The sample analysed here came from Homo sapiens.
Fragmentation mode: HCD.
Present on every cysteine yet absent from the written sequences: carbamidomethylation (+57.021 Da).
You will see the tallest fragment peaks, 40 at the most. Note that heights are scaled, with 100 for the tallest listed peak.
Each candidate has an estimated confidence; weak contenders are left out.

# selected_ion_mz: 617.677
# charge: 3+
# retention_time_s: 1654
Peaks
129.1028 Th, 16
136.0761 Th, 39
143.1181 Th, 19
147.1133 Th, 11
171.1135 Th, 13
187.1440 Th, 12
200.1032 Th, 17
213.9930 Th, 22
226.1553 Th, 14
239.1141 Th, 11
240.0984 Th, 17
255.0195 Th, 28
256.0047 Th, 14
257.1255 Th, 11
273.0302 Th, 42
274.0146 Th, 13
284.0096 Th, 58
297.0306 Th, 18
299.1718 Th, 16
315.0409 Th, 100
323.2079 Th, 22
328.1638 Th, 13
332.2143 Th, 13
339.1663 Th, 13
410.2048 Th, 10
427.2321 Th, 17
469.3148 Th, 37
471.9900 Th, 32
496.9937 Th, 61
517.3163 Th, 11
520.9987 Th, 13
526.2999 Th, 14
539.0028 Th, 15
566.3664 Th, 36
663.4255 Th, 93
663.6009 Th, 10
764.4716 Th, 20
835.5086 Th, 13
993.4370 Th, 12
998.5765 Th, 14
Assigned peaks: y1 +K at 147.1133, y4 +PPK at 469.3148, y5 +P at 566.3664, y6 +P at 663.4255, y6^2 at 332.2143, y7 +T at 764.4716, y8 +A at 835.5086, y9 +Y at 998.5765, b2 +VA at 171.1135, b3 +Q at 299.1718, b4 +Q at 427.2321, b5 +V at 526.2999, y1-18 at 129.1028, b4-17 at 410.2048, a2 at 143.1181, int PPK at 323.2079, int AQQ at 328.1638, int PPPPK at 517.3163, Y immonium at 136.0761
Peptide: VAQQVAQQYATPPPPKK
Estimated confidence: high, 99%
PTMs: none
Molecular formula: C84H135N23O24
Cleavages seen: 11 of 16
Residues whose order the peaks leave open: V1-A2, A6-Q8, P14-K16